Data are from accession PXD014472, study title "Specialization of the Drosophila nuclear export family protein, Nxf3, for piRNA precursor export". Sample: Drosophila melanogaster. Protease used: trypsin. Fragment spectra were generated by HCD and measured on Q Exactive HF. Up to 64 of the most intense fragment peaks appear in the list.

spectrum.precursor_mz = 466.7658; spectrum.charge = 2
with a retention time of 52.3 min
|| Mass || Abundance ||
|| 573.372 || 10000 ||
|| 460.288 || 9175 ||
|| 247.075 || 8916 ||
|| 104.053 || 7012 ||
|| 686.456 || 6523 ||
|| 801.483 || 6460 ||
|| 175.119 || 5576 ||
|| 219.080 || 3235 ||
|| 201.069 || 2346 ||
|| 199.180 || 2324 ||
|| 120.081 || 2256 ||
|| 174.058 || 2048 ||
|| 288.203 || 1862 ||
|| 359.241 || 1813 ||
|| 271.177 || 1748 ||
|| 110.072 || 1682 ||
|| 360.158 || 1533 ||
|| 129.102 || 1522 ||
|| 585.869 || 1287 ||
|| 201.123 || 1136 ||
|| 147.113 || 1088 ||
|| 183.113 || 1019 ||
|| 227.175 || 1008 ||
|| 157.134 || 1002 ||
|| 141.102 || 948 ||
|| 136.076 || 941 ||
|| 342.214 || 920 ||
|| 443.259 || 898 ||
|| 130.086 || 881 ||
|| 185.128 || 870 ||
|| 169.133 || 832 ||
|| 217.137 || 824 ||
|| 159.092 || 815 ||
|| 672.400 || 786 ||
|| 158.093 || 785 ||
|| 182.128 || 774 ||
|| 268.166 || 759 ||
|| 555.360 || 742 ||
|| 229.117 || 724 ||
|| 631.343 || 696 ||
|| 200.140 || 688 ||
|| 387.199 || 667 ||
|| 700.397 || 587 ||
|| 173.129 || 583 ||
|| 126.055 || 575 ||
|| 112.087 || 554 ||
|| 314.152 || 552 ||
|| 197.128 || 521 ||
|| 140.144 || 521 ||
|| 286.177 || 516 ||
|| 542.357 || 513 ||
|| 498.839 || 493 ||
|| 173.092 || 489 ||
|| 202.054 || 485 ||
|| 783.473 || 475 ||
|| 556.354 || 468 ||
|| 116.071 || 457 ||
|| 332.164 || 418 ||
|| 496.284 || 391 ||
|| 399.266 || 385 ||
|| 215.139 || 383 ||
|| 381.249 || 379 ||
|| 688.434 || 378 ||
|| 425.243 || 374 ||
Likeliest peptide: MDILTAIR
Conf.: almost certain
PTMs: none | Chemical formula: C40H73N11O12S | Intensity explained: 73% | Cleavages seen: 7 of 7 | Protein match: dynamin GTPase (Drp1, Q8IHG0) | Location: 389-396 | Residues whose order the peaks leave open: none
What each peak is: y5 at 573.372, y4 at 460.288, b2 at 247.075, imm M at 104.053, y6 at 686.456, y7 at 801.483, y1 at 175.119, a2 at 219.080, internal-IL-CO at 199.180, y2 at 288.203, y3 at 359.241, y2-NH3 at 271.177, b3 at 360.158, internal-DI-CO at 201.123, internal-IL at 227.175, internal-AI-CO at 157.134, y3-NH3 at 342.214, y4-NH3 at 443.259, internal-AI at 185.128, y1-NH3 at 158.093, internal-LTA-H2O at 268.166, y5-H2O at 555.360, internal-DI at 229.117, imm R-NH3 at 112.087, internal-LT-H2O at 197.128, internal-LTA at 286.177, internal-TA at 173.092, y7-H2O at 783.473, a3 at 332.164, internal-LT at 215.139